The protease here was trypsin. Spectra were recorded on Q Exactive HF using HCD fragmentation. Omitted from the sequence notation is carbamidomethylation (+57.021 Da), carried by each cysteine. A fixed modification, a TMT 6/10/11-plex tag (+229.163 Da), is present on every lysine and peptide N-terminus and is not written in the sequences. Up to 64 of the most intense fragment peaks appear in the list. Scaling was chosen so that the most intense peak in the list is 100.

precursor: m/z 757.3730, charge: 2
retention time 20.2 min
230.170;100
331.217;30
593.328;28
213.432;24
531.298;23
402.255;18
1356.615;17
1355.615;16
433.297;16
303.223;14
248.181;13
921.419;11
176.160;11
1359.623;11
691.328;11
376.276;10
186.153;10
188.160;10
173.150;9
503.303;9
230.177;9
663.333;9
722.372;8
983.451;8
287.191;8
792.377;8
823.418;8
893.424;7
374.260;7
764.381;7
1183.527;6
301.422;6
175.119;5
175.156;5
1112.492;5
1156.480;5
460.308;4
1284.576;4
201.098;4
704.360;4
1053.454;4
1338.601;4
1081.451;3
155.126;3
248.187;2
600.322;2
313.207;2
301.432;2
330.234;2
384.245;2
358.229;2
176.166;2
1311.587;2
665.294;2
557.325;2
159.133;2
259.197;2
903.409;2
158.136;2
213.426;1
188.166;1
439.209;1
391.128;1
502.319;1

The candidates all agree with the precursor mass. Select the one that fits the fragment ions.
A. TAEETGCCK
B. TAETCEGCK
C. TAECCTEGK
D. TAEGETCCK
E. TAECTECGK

Answer: E

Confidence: very strong, 99%
Explained peaks: tag ion (230.170), a1 (303.223), b1 (331.217), a2 (374.260), y1 (376.276), b2-18 (384.245), int. ECT (391.128), b2 (402.255), y2 (433.297), a3 (503.303), b3 (531.298), y3 (593.328), a4 (663.333), b4 (691.328), y4-18 (704.360), y4 (722.372), a5 (764.381), b5 (792.377), y5 (823.418), a6 (893.424), b6-18 (903.409), b6 (921.419), y6 (983.451), a7 (1053.454), b7 (1081.451), y7 (1112.492), y8 (1183.527)